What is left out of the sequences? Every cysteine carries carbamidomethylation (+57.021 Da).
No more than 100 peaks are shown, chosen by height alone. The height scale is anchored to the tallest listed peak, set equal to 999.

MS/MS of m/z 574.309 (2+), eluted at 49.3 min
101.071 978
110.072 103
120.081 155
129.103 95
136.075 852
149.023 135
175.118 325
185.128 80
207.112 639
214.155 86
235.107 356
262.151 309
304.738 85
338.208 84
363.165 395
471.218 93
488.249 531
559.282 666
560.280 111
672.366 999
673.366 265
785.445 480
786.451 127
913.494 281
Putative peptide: AYQLLAPESR (confidence 99%)
Bond coverage: 7 of 9
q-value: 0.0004
Stretches of unproven order: A1-Y2, P7-E8
Assignments: 672.366 y6, 101.071 imm. Q, 136.075 imm. Y, 559.282 y5, 207.112 a2, 488.249 y4, 785.445 y7, 363.165 b3, 235.107 b2, 175.118 y1, 262.151 y2, 673.366 y6 isotope, 786.451 y7 isotope, 471.218 y4-NH3, 185.128 internal-LA

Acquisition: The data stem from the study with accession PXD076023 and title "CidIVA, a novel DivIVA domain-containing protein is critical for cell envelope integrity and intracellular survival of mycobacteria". Recorded for this sample: organism: Mycobacterium smegmatis; material: cell lysate immunoprecipitate; treatment: anti-FLAG pull-down; time: 12 h growth. Enzyme used for proteolysis: trypsin. The spectra come from orbitrap, and fragmentation was by HCD.